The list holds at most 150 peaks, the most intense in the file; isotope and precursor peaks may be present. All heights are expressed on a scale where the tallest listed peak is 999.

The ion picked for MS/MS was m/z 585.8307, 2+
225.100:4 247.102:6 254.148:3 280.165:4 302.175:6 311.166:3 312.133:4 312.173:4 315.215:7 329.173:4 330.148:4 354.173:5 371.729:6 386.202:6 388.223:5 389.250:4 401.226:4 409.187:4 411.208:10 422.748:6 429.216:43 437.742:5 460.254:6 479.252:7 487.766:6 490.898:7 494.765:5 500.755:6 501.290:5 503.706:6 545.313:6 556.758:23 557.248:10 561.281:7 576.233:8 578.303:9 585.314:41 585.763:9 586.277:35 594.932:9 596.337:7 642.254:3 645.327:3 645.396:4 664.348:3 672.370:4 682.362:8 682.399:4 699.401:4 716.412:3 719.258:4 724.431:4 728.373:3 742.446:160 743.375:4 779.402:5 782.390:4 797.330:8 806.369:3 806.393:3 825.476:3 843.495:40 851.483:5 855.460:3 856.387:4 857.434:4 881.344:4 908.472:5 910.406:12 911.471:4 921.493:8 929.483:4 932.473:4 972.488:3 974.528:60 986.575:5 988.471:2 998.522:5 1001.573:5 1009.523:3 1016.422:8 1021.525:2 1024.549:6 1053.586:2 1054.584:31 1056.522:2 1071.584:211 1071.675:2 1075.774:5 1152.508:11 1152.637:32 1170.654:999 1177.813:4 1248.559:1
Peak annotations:
PGV internal	254.148
PMT internal	330.148
y6++	371.729
b4-H2O	411.208
b4	429.216
y8-NH3++	479.252
y8++	487.766
PGVK(+86.04)Q internal	596.337
y5	645.396
b7-H2O	664.348
b7	682.362
y6	742.446
y7-H2O	825.476
y7	843.495
y8	974.528
b9	1024.549
y9	1071.584
parent	1170.654
Possible peptides:
#1 VPMTPGVK(+86.04)QK | 0.35
Measured neutral mass: 1169.647 Da

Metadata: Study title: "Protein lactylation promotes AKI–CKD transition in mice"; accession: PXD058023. Sample species: Mus musculus. Conditions of this sample: material: kidney. The digesting enzyme was trypsin. Data acquired on timsTOF Pro. Processing: isotope clusters collapsed and converted to charge 1; other peaks left as measured.